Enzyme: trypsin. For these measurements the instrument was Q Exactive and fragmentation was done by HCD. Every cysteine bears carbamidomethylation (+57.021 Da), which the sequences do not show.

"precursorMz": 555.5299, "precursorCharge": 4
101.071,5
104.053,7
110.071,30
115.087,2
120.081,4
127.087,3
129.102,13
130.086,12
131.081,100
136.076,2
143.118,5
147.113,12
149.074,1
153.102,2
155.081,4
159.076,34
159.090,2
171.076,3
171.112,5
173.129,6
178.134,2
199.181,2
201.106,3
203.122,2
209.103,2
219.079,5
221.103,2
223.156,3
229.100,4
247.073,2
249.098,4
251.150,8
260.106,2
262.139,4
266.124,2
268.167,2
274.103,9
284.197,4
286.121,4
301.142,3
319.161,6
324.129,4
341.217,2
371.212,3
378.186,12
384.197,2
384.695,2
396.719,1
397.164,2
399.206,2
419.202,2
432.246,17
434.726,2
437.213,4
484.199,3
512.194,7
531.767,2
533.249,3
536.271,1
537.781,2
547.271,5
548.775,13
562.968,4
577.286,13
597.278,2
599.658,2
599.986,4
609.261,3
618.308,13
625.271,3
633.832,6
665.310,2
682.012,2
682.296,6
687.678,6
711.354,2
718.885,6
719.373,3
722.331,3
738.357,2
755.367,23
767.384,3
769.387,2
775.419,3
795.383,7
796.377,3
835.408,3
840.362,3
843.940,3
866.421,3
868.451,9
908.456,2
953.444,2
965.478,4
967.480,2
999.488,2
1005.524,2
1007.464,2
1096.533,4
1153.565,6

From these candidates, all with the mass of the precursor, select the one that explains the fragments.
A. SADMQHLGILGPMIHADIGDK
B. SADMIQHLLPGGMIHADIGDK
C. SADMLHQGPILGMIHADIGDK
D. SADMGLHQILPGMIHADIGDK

Option A. The b and y ions that match come to 26 for A, 16 for B, 17 for C and 20 for D.

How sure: firm
Peak assignments: {"a2": 131.08, "b2": 159.08, "immonium H": 110.07, "y7": 755.37, "y4": 432.25, "y11++": 577.29, "y6": 618.31, "y1-H2O": 129.10, "y10++": 548.78, "y1": 147.11, "y7++": 378.19, "y1-NH3": 130.09, "y8": 868.45, "b3": 274.10, "internal-HL": 251.15, "internal-DMQH": 512.19, "immonium M": 104.05, "y3": 319.16, "y11": 1153.57, "y14++": 718.89, "y19+++": 687.68, "y12++": 633.83, "y5": 547.27, "immonium Q": 101.07, "internal-LG-CO": 143.12, "internal-DM-CO": 219.08, "internal-LG": 171.11, "y16+++": 562.97, "internal-HAD": 324.13, "internal-PM": 229.10, "y2": 262.14, "y10": 1096.53, "internal-GP": 155.08, "internal-GPM": 286.12, "internal-IHAD": 437.21, "internal-LGI": 284.20, "internal-HL-CO": 223.16, "y6-NH3++": 301.14, "internal-PM-CO": 201.11, "internal-GP-CO": 127.09, "y15++": 775.42, "y16++": 843.94, "b8": 840.36, "internal-HA": 209.10, "internal-DM": 247.07, "y20+++": 711.35, "y8++": 434.73, "internal-LGPM": 399.21, "y9": 999.49, "b9": 953.44, "internal-QH": 266.12, "internal-GILG": 341.22, "internal-MQH": 397.16, "internal-LGP": 268.17, "internal-PMIHAD": 665.31, "internal-MQ": 260.11}